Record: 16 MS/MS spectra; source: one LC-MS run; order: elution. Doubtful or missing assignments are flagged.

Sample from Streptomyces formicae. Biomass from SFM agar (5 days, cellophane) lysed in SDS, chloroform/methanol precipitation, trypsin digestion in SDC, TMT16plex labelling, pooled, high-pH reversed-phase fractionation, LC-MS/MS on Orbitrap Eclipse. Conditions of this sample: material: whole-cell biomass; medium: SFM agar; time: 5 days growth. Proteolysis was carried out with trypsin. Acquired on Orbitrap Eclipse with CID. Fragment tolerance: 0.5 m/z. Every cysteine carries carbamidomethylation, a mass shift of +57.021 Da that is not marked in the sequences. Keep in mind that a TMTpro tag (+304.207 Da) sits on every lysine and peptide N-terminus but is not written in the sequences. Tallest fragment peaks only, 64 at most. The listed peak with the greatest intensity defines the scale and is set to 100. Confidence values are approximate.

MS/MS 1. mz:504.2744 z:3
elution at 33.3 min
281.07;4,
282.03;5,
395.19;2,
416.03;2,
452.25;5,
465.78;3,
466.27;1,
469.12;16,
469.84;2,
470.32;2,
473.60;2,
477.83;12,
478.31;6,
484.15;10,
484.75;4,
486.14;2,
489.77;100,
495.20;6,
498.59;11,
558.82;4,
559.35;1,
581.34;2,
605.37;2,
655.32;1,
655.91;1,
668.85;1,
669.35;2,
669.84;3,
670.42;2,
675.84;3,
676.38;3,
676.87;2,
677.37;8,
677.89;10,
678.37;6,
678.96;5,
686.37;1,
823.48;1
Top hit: unknown

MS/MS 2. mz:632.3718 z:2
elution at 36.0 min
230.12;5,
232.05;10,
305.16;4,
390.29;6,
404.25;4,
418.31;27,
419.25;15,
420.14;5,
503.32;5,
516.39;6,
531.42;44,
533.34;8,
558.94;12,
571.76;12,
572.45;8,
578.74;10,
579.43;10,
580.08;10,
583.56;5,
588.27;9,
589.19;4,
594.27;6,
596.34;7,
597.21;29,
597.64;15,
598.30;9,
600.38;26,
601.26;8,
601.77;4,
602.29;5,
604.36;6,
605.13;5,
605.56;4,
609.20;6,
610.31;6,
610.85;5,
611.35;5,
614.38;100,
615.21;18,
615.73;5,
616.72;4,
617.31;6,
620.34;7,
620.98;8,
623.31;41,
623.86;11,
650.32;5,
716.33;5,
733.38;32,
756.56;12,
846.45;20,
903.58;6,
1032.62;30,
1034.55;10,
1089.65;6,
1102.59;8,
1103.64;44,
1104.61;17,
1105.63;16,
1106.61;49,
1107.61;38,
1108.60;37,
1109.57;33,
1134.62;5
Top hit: none found

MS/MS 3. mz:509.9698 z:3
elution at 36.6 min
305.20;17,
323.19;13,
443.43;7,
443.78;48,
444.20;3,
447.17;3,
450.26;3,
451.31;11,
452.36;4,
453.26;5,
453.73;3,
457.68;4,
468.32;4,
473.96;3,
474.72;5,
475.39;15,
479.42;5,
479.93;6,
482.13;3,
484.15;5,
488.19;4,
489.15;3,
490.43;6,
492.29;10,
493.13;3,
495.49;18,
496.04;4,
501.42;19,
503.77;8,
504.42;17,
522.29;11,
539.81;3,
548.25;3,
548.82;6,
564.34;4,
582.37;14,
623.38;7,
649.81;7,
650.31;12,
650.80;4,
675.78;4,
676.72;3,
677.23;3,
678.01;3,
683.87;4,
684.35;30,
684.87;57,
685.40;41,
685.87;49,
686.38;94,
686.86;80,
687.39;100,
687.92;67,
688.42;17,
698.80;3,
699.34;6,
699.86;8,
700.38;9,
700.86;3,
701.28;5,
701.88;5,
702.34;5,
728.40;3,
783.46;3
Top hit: RGVQCTAK [speculative]
Peaks accounted for: y1 = 451.31 | y1 isotope = 452.36 | b2-NH3 = 501.42 | y2 = 522.29 | y3 = 623.38 | y4 = 783.46

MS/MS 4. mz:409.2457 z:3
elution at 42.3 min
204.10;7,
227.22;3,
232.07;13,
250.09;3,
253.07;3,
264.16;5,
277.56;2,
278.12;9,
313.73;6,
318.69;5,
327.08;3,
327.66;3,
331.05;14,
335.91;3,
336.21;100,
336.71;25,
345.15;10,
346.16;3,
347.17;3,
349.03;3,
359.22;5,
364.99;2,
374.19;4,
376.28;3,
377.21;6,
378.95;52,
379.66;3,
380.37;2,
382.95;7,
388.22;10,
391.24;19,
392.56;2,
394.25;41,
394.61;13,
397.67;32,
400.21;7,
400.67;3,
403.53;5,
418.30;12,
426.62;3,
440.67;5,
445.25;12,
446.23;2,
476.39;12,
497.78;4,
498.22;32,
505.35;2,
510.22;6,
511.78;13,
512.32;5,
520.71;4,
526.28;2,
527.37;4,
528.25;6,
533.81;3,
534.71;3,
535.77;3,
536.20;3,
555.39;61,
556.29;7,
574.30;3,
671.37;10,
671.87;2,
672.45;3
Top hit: none found

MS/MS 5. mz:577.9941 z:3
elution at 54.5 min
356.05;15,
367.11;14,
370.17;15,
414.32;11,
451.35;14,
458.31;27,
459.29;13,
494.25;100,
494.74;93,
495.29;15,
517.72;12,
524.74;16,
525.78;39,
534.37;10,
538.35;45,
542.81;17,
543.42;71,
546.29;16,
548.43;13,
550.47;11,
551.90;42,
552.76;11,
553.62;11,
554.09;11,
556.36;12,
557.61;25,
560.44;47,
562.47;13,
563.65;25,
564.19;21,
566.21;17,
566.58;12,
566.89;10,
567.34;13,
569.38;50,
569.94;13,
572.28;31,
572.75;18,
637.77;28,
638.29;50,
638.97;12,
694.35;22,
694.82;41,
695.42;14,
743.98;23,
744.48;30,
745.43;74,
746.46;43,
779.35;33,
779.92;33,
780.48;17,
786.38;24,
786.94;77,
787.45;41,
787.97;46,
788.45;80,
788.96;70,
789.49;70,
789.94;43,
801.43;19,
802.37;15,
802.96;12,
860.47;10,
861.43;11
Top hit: none found

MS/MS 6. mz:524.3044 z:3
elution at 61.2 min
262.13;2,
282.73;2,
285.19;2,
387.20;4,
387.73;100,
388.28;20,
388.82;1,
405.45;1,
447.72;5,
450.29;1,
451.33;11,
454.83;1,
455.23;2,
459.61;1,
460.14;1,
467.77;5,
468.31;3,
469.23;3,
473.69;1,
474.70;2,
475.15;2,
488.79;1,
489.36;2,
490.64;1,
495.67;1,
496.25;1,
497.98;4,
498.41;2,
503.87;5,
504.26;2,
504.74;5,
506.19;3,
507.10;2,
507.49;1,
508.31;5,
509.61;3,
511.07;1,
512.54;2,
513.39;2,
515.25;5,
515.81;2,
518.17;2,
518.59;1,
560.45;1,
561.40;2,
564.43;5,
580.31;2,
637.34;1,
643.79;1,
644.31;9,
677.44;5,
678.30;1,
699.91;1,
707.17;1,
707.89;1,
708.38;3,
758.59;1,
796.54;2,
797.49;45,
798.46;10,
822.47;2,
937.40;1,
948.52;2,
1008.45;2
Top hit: not identified

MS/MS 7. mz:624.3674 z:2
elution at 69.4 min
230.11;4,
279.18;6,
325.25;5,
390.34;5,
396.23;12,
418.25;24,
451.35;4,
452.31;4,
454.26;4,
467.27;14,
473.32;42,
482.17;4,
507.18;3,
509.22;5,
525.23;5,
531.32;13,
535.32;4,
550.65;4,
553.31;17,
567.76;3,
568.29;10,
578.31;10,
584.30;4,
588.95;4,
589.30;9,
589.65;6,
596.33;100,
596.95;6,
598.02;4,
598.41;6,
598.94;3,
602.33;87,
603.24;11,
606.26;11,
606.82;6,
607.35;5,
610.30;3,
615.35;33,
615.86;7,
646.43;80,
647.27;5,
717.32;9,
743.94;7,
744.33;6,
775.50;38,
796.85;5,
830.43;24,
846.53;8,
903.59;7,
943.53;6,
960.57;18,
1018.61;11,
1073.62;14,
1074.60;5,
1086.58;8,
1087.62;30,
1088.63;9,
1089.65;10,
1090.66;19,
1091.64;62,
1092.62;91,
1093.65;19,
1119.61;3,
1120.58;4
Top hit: LLADDAAVR [speculative]; alternatively LLDDQALR [speculative]; alternatively ILAEEAAAR [speculative]; alternatively ILADALGDR [speculative]
Different peptides fit this precursor.
Peaks accounted for for the leading candidate: a1 = 390.34 | b1 = 418.25 | y5 or b2 = 531.32 | b3 = 602.33 | b3 isotope = 603.24 | precursor-H2O(2+) = 615.35 | y6 = 646.43 | y6 isotope = 647.27 | y7 = 717.32 | y8 = 830.43 | b6 = 903.59 | b8 = 1073.62 | b8 isotope = 1074.60

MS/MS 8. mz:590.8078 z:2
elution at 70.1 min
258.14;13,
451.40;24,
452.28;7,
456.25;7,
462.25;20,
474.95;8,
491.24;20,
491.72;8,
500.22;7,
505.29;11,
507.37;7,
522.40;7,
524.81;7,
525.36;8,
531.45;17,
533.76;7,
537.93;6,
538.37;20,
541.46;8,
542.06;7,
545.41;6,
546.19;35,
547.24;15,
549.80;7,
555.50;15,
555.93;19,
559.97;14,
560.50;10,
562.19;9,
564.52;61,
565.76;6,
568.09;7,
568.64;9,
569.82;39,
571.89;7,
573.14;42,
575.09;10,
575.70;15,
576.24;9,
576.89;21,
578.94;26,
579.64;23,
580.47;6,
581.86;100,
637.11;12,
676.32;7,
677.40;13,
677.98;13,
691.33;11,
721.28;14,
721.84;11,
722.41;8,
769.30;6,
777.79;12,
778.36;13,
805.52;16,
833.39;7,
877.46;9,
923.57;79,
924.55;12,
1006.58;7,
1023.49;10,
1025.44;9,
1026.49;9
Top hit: unassigned

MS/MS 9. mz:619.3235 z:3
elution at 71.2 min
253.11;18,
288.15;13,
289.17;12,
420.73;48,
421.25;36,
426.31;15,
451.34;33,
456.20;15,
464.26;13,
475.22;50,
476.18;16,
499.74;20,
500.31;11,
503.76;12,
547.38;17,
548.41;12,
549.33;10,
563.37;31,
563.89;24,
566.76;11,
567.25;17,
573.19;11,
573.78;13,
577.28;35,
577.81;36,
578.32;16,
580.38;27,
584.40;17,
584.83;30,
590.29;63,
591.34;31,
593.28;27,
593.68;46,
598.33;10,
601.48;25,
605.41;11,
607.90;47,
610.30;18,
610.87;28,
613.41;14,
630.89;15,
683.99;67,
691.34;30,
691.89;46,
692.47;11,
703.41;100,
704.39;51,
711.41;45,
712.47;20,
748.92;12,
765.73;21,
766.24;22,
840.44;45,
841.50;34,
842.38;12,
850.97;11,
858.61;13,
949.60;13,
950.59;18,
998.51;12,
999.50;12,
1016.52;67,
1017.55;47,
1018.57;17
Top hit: unknown

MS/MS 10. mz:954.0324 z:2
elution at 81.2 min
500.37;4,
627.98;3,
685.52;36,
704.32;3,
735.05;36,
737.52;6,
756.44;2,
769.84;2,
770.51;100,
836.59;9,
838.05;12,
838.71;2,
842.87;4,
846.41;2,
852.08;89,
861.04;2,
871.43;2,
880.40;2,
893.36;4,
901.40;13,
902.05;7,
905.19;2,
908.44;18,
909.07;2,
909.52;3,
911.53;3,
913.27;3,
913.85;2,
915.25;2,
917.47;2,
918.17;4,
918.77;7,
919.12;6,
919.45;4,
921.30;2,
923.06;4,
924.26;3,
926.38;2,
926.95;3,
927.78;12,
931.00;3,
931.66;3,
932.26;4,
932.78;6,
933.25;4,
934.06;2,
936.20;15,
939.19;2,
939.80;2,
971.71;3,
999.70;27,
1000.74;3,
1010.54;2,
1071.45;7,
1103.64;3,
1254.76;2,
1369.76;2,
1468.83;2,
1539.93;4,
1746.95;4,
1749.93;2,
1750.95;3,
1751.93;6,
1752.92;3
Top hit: unassigned

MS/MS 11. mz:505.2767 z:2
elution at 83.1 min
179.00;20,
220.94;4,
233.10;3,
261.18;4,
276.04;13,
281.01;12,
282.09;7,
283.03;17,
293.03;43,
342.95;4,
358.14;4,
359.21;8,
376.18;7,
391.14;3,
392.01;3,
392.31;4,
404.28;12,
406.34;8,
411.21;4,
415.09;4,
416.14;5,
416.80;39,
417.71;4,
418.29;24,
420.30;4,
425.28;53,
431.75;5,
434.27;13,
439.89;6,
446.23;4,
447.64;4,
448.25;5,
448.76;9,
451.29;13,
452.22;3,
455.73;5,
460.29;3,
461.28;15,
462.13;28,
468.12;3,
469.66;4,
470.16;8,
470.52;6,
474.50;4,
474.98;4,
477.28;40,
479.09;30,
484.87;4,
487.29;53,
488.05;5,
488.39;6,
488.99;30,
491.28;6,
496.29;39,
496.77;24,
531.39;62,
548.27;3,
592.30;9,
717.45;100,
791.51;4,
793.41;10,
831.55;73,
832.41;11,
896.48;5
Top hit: not identified

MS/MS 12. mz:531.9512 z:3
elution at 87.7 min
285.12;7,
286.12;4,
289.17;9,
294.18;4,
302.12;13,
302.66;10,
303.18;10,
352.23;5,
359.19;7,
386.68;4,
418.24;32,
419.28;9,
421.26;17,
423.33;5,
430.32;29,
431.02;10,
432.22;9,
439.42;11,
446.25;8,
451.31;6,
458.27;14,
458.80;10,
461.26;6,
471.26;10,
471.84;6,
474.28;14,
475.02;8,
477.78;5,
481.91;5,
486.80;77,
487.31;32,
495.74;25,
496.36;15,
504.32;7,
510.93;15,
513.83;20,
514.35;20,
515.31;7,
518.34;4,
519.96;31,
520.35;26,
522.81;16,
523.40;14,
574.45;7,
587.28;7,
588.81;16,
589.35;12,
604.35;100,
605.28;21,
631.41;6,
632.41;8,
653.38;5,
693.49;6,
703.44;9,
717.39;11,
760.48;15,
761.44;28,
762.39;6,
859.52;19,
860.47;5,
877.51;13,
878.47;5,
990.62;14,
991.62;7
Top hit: none found

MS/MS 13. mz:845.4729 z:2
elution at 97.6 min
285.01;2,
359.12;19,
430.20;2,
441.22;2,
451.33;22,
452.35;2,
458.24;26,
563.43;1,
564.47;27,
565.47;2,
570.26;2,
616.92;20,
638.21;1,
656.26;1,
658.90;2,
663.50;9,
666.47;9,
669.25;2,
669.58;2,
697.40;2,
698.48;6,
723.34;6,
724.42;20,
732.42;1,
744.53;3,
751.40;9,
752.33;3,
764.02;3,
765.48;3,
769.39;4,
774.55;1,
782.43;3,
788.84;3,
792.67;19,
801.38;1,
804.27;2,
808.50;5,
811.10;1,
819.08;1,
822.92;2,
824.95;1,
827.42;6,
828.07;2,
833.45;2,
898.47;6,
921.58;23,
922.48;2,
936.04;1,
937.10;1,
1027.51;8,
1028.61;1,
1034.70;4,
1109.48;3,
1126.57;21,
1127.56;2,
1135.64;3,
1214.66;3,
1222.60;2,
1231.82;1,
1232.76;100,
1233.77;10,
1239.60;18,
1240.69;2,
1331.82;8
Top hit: no peptide assigned

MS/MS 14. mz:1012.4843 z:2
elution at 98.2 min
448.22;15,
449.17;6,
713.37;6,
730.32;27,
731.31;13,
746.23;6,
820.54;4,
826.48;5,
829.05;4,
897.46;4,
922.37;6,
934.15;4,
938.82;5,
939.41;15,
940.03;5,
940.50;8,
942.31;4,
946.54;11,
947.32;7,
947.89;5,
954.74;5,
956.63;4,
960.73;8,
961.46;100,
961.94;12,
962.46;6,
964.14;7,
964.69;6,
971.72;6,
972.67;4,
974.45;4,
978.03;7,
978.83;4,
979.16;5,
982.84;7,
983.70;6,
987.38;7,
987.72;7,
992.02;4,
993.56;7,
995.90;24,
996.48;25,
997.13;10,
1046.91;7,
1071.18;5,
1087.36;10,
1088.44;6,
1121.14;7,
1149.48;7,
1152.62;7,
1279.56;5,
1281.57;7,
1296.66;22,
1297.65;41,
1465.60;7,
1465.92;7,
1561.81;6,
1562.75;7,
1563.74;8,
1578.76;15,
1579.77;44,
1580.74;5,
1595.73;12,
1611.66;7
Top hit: no reliable match

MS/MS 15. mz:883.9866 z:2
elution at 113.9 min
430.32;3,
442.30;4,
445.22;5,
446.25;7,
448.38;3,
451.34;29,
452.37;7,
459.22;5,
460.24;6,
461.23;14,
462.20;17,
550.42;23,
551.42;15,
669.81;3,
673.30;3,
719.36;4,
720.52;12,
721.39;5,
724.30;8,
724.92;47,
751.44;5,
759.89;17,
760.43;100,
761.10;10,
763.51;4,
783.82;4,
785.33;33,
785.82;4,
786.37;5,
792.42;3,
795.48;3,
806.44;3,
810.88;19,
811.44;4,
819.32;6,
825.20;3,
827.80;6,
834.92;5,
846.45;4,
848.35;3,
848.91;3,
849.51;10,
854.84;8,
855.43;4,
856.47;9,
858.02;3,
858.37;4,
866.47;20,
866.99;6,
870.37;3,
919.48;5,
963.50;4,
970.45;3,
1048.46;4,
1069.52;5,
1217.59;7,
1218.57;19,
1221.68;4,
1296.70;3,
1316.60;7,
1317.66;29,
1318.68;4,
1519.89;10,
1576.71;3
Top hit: unassigned

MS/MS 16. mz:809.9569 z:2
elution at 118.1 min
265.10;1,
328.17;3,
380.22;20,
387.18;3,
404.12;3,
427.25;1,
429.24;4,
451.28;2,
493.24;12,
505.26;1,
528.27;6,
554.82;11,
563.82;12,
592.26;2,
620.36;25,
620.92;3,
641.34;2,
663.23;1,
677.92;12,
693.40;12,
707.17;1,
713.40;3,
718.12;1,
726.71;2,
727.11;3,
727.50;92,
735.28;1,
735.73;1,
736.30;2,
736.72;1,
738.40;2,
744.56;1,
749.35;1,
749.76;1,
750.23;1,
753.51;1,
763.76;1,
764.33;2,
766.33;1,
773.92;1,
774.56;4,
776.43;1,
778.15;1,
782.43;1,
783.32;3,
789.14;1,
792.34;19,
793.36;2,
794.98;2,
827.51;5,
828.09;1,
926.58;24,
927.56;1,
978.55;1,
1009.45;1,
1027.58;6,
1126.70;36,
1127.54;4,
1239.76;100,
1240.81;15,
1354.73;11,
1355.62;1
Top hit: unknown